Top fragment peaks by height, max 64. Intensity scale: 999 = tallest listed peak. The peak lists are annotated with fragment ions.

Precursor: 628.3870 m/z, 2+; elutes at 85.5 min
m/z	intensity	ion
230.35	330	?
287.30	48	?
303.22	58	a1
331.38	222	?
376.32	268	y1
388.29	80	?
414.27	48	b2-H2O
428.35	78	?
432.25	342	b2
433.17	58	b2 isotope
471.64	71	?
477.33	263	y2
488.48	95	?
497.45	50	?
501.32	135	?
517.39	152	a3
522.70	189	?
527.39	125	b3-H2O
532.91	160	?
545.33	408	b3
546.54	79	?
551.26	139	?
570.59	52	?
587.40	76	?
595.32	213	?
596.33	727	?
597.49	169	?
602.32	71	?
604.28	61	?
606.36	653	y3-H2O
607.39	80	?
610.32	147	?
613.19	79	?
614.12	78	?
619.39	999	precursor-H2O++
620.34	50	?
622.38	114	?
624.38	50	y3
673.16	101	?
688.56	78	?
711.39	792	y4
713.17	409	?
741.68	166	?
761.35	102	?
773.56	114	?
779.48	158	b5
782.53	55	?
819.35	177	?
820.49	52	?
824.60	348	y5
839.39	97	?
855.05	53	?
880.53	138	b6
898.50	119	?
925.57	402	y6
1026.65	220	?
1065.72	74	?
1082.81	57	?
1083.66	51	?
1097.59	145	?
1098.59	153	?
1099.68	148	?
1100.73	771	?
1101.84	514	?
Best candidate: (+229.16)-TTISFTK(+229.16)
ID confidence: very strong
Calculated mass: 1254.7589 Da | Precursor mass error: +0.4 ppm | Backbone bonds with an ion: 6 of 6 | Protein match: Structural maintenance of chromosomes protein 1 (PAPYR_10273, A0ABQ8UC62) | Position in protein: 188-194

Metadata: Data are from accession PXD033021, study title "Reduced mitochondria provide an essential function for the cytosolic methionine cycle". The sample was prepared from Paratrimastix pyriformis. Sample details: material: cells; tmt channels: differential centrifugation subcellular fractions (LOPIT). Cleaved with trypsin. The spectra come from Orbitrap Fusion, and fragmentation was by CID. Fragments were measured at unit resolution, so match them within 0.5 m/z.